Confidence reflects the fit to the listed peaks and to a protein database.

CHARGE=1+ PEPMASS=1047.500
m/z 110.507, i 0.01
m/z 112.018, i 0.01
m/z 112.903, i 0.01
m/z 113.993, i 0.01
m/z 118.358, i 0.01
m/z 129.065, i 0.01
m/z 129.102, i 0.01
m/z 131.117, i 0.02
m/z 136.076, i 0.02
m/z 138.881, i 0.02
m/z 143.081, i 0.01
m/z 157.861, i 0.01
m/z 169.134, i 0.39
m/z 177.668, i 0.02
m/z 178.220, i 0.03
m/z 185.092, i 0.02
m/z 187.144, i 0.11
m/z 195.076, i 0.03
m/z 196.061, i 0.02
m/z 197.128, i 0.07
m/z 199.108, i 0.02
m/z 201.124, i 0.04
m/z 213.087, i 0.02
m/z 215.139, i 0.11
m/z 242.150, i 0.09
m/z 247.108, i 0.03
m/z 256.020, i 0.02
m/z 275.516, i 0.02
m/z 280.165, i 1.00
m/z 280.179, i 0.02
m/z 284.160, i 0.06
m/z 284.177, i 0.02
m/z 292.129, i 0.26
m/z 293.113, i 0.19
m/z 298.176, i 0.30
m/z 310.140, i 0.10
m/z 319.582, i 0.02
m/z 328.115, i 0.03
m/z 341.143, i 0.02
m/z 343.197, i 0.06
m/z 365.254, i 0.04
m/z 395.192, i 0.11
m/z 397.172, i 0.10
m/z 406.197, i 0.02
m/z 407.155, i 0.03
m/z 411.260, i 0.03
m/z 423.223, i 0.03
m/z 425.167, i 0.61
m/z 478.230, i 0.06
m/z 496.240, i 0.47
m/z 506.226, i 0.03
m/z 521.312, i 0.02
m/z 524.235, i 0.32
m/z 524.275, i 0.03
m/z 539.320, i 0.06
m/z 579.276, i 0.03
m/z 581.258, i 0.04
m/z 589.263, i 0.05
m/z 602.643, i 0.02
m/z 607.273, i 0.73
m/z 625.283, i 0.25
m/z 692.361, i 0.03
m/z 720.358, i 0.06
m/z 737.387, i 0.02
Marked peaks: internal PVT-H2O at 280.165, b6-H2O at 607.273, b4 at 425.167, a5 at 496.240, b5 at 524.235, internal PVT at 298.176, y2-H2O at 292.129, b6 at 625.283, y2 at 310.140, a4 at 397.172, internal TLQ at 343.197, internal PVTLQ at 539.320, b7-H2O at 720.358, b3 at 328.115, internal PVTL at 411.260, y4 at 524.275, b5-H2O at 506.226, b4-H2O at 407.155, y3 at 423.223, b2 at 213.087, a2 at 185.092, imm. Y at 136.076
Potential peptides:
1. (pyro)-QTDPVTLQY | very high
Elemental formula: C47H70N10O17
Monoisotopic mass: 1046.4920 Da
Matched intensity: 71%
Species: Homo sapiens
Order not shown by the fragments: Q1-T2, Q8-Y9

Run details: This one is from Homo sapiens. Conditions of this sample: extract: HLA-I bound peptides (immunoprecipitation). No protease was added before measurement. Setup: Orbitrap Fusion Lumos, HCD.